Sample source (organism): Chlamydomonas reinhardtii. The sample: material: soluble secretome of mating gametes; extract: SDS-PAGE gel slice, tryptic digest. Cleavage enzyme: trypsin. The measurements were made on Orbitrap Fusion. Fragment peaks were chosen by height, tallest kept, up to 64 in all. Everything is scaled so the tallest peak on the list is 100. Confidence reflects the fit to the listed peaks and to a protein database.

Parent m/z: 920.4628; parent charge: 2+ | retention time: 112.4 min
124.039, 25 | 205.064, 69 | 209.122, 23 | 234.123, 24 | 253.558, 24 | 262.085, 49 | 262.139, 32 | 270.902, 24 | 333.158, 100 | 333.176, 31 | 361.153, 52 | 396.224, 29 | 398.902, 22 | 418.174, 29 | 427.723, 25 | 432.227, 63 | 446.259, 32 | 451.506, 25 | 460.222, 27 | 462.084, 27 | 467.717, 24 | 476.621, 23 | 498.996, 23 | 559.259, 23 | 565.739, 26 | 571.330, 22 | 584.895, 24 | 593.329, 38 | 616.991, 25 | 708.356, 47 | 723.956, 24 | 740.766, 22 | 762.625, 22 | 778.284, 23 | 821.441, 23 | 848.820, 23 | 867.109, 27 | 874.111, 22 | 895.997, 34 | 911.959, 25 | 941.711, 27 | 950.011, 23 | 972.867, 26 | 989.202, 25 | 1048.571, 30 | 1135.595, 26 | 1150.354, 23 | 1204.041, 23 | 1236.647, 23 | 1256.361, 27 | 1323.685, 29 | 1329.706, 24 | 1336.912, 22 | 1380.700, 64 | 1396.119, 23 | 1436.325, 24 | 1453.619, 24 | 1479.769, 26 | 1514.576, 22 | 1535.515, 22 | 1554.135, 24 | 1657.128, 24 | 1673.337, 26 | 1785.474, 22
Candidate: GM[Oxidation]GVVGSTSNILDFIADK
Assignment confidence: very strong
Competing matches: -
Elemental formula: C79H130N20O28S
Matched intensity: 42%
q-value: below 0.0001
Order taken from the database: G1-M2, N10-I11, D17-K18
Labelled peaks: a4 at 333.16 | b2 at 205.06 | y13 at 1380.70 | a5 at 432.23 | b4 at 361.15 | b3 at 262.09 | y6 at 708.36 | y5 at 593.33 | y2 at 262.14 | y4 at 446.26 | y3 at 333.18 | y9 at 1048.57 | y12 at 1323.69 | b5-CH4SO at 396.22 | b5 at 460.22 | y14 at 1479.77 | y10 at 1135.60 | y11 at 1236.65 | y7 at 821.44